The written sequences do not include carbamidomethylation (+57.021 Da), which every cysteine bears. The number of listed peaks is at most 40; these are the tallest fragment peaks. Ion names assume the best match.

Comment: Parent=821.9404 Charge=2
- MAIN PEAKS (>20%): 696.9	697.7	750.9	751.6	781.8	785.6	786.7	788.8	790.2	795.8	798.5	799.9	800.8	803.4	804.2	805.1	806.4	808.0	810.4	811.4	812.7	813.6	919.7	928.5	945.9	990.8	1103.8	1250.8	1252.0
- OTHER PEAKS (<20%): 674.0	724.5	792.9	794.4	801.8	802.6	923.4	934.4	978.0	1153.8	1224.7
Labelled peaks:
mz,ion
812.7,precursor-H2O++
990.8,y10
919.7,y9
1250.8,y12
1103.8,y11
1252.0,y12 isotope
786.7,y15++
724.5,b7
1153.8,b12
1224.7,b13
Proposed peptide: AAHIM(+15.99)IATGTGIAPFR (99%)
Modifications: oxidation on M5; Formula: C73H119N21O20S; Theoretical neutral mass: 1641.8661 Da; Precursor error: +0.1 ppm; Matched intensity: 27%; Bond coverage: 7 of 15

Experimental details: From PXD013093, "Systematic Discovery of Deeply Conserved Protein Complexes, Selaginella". This sample is of Selaginella moellendorffii origin. Recorded for this sample: run type: fraction series; material: green tissue; extract: native protein extract, size exclusion chromatography; fraction: SEC fraction 30. Peptides were produced with trypsin as the protease. Mass spectrometer used: Orbitrap Fusion Lumos. Low-resolution MS/MS; allow 0.5 m/z on fragment masses.